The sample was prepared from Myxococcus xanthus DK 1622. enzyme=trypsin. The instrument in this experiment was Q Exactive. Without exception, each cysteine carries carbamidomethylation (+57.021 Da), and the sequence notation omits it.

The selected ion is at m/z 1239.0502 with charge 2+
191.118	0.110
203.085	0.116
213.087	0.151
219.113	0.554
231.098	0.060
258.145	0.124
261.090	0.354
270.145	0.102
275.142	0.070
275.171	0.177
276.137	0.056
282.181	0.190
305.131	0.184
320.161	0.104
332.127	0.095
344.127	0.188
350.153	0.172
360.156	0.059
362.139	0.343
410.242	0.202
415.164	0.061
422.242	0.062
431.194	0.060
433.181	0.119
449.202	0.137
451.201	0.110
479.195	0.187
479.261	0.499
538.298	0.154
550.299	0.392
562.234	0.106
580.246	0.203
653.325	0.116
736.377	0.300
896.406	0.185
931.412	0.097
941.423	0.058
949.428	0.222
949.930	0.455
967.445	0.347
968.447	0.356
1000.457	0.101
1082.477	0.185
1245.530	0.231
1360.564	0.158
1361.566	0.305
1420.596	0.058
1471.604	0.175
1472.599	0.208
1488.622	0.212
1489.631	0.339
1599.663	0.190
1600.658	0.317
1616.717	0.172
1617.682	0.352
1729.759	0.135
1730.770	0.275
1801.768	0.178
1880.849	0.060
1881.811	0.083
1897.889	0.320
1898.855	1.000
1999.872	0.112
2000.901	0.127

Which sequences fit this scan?
1) FAMETPALQQDYDACWAGFQK: 0.99

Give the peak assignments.
a2 191.118
internal AM 203.085
internal ET-H2O 213.087
b2 219.113
internal ET 231.098
y2-NH3 258.145
internal ME 261.090
internal TPA 270.145
y2 275.171
internal FQ 276.137
internal PAL 282.181
internal AME 332.127
internal MET-H2O 344.127
b3 350.153
internal MET 362.139
internal PALQ 410.242
y3 422.242
a4 451.201
b4 479.195
y4 479.261
internal PALQQ 538.298
y5 550.299
b5-H2O 562.234
b5 580.246
internal PALQQD 653.325
y6 736.377
y7 896.406
y16++ 949.428
y16++ M+1 949.930
y8 967.445
y8 M+1 968.447
y9 1082.477
y10 1245.530
y11 1360.564
y12-NH3 1471.604
y12-NH3 M+1 1472.599
y12 1488.622
y12 M+1 1489.631
y13-NH3 1599.663
y13-NH3 M+1 1600.658
y14 1729.759
y14 M+1 1730.770